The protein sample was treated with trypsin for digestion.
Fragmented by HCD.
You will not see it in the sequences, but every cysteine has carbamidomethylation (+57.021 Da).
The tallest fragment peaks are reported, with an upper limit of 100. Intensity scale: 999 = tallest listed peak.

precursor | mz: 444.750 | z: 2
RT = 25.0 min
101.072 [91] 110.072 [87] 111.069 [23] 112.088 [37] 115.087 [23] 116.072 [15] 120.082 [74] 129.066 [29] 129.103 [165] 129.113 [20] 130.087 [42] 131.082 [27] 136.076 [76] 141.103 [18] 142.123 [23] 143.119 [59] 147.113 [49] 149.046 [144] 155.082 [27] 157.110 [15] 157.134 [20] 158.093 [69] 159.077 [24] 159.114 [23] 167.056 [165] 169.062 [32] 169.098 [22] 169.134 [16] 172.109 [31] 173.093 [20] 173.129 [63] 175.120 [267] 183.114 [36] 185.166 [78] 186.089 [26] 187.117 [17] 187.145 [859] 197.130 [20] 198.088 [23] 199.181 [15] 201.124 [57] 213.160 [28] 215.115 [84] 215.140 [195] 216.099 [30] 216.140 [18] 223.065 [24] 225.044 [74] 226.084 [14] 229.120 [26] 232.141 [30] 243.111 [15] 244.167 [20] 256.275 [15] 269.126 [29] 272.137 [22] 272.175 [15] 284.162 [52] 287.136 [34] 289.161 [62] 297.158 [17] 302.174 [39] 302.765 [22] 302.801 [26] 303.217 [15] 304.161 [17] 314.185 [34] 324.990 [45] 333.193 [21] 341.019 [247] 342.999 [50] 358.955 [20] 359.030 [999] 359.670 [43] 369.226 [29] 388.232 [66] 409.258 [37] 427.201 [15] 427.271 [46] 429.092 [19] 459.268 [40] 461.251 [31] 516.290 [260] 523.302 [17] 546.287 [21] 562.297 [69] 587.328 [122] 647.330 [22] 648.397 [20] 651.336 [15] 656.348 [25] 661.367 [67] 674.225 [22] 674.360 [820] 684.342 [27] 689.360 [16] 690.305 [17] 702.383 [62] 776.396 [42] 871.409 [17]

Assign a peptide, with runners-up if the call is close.
TLSAGAVGGR (confident)

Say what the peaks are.
175.120: y_1
232.141: y_2
289.161: y_3
388.232: y_4
459.268: y_5
516.290: y_6
587.328: y_7
674.360: y_8
215.140: b_2
302.174: b_3
157.110: y_1-H2O
158.093: y_1-NH3
215.115: y_2-NH3
272.137: y_3-NH3
656.348: y_8-H2O
197.130: b_2-H2O
284.162: b_3-H2O
187.145: a_2
101.072: AG-CO internal
129.066: AG internal
131.082: SA-CO internal
159.077: SA internal
173.129: LS-CO internal
183.114: LS-H2O internal
198.088: SAG-H2O internal
201.124: LS internal
216.099: SAG internal
287.136: SAGA internal
112.088: Imm-R-NH3
129.113: Imm-R

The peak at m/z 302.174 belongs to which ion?
m/z 302.174 is b_3: the first 3 residues (TLS), charge 1+.

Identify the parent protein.
Shisa family member 6 (Shisa6, A0A8I6AEE6, Rattus norvegicus), residues 39 to 48.

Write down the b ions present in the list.
b2 and b3.

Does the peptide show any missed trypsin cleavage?
There are none.